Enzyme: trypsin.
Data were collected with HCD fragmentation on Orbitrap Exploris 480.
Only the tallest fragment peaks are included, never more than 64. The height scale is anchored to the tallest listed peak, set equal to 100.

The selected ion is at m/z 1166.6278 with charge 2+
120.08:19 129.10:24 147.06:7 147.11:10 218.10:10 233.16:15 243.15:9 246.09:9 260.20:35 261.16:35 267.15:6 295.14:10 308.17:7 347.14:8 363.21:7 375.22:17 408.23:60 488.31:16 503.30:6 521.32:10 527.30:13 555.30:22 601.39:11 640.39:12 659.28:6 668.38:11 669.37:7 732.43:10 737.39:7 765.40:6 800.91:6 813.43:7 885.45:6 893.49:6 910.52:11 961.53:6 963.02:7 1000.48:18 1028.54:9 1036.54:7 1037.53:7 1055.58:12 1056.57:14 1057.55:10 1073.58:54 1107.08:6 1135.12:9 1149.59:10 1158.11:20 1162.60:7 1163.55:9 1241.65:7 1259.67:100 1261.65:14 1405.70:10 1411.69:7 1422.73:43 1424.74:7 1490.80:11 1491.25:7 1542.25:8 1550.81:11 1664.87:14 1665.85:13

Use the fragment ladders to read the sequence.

With a charge of 2+, the precursor at m/z 1166.6278 amounts to 2331.241 Da as a neutral molecule.

y ladder (C-terminus first), start = water + proton (19.018):
y1 147.11: +128.09 = K
y2 260.20: +113.09 = L/I
y3 375.22: +115.02 = D
y4 488.31: +113.09 = L/I
y5 601.39: +113.08 = L/I
y6 732.43: +131.04 = M
y8 961.53: +229.10 = a gap that could be Q + T
y? 1259.67: +298.14 = an unresolved gap
y? 1422.73: +163.06 = Y
y? 1550.81: +128.08 = K
y? 1664.87: +114.06 = N
From the end of the y ladder to the whole peptide (MH+): 667.38 = an unresolved gap

The b-ion series, read from the N-terminus, with a start of 1.007 (one proton):
b2 261.16: +260.15 = a gap that could be F + L/I
b3 408.23: +147.07 = F
b4 555.30: +147.07 = F
b5 668.38: +113.08 = L/I
b7 910.52: +242.14 = a gap that could be E + L/I, or K + N
b8 1073.58: +163.06 = Y

Combined: (260.15 Da)FFLNKY(298.14 Da)(229.10 Da)MLLDLK. These steps give only the mass of each gap. Mass does not tell L from I, so L stands for either.

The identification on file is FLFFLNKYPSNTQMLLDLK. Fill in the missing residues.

260.15 Da is FL, whose residues add up to 260.152.
298.14 Da is PSN, whose residues add up to 298.128.
229.10 Da is TQ, whose residues add up to 229.106.
Its calculated mass is 2331.234 Da, and the precursor gives 2331.241.

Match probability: 99%
Peaks accounted for: y11 at 1259.67, b3 at 408.23, b8 at 1073.58, y12 at 1422.73, y2 at 260.20, b2 at 261.16, y1-H2O at 129.10, b4 at 555.30, prec-NH3++ at 1158.11, immonium F at 120.08, y3 at 375.22, y4 at 488.31, a2 at 233.16, y14 at 1664.87, b8-NH3 at 1056.57, a4 at 527.30, b8-H2O at 1055.58, y13 at 1550.81, y5 at 601.39, b7 at 910.52, b5 at 668.38, y1 at 147.11, internal FF at 295.14, y6 at 732.43, y12-NH3 at 1405.70, b2-H2O at 243.15, y16++ at 963.02, y17++ at 1036.54, y11-H2O at 1241.65, y8 at 961.53, b13++ at 800.91, b7-NH3 at 893.49, internal PSNTQM at 659.28, internal FF-CO at 267.15, internal FLNK at 503.30, b6-NH3 at 765.40